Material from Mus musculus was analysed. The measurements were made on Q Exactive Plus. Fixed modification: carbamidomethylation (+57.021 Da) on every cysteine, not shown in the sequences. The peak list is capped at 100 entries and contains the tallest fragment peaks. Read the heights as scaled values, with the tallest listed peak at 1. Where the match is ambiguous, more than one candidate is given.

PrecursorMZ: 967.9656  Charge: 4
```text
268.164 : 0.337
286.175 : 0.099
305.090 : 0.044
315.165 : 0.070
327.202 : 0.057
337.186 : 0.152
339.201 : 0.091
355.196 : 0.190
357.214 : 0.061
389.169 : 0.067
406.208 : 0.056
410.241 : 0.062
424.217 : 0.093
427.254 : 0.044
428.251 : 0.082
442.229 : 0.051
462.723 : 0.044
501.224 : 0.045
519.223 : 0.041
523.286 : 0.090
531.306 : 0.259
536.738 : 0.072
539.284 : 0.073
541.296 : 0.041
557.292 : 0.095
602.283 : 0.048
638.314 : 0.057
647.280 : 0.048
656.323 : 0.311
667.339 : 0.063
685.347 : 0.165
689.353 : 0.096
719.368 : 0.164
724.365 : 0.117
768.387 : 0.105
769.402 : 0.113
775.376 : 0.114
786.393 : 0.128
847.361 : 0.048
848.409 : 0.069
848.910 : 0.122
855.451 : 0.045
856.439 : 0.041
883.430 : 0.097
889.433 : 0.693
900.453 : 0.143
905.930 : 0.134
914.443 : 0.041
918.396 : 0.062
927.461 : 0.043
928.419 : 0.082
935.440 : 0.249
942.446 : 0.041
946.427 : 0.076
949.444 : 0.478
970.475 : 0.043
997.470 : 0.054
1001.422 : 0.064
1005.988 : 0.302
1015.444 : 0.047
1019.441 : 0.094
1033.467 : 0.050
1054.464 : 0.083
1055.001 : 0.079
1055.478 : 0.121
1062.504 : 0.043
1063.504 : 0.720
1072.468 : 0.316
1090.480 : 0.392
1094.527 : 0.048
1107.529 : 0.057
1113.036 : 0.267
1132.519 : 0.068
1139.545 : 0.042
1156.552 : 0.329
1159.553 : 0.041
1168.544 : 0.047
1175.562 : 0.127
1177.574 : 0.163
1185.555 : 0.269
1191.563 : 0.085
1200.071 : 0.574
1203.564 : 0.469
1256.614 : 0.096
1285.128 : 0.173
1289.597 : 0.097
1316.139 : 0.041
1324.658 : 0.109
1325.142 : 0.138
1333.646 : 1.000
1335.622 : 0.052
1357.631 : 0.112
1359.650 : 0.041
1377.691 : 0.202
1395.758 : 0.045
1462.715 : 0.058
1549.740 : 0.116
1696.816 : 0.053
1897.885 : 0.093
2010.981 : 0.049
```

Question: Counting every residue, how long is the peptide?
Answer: 37 residues in total.

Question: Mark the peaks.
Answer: y4+ at 531.31 | y6+ at 719.37 | y7+ at 848.41 | y8+ at 935.44 | y10+ at 1177.57 | y12+ at 1377.69 | y12++ at 689.35 | y14+ at 1549.74 | y14++ at 775.38 | y15+ at 1696.82 | y15++ at 848.91 | y16++ at 905.93 | y17+ at 1897.89 | y17++ at 949.44 | y18+ at 2010.98 | y18++ at 1005.99 | y20++ at 1113.04 | y21++ at 1156.55 | y22++ at 1200.07 | y23++ at 1256.61 | y24++ at 1285.13 | y25++ at 1333.65 | y25+++ at 889.43 | b3+ at 286.18 | b4+ at 357.21 | b5+ at 428.25 | b6+ at 557.29 | b7+ at 685.35 | b8+ at 786.39 | b9+ at 946.43 | b10+ at 1033.47 | b11+ at 1090.48 | b12+ at 1203.56 | b14+ at 1357.63 | y18-NH3++ at 997.47 | y22-NH3++ at 1191.56 | y25-NH3++ at 1325.14 | b3-H2O+ at 268.16 | b4-H2O+ at 339.20 | b5-H2O+ at 410.24 | b6-H2O+ at 539.28 | b7-H2O+ at 667.34 | b8-H2O+ at 768.39 | b9-H2O+ at 928.42 | b10-H2O+ at 1015.44 | b11-H2O+ at 1072.47 | b12-H2O+ at 1185.56 | a12+ at 1175.56 | int CSG at 305.09 | int ISN at 315.17 | int SGLP at 355.20 | int SSVD at 389.17 | int PGLSS at 442.23 | int PGLSSV at 541.30

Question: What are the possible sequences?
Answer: LATAAEQTCSGLPGLSSVDISNFGDSINKSEGMPMKR (almost certain)

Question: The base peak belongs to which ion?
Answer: The peak at m/z 1333.646 belongs to y25++, i.e. the last 25 residues (PGLSSVDISNFGDSINKSEGMPMKR), charge 2+.

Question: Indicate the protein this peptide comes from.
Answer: Proliferation marker protein Ki-67 (Mki67, E9PVX6), residues 427 to 463.

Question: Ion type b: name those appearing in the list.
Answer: b3, b4, b5, b6, b7, b8, b9, b10, b11, b12 and b14.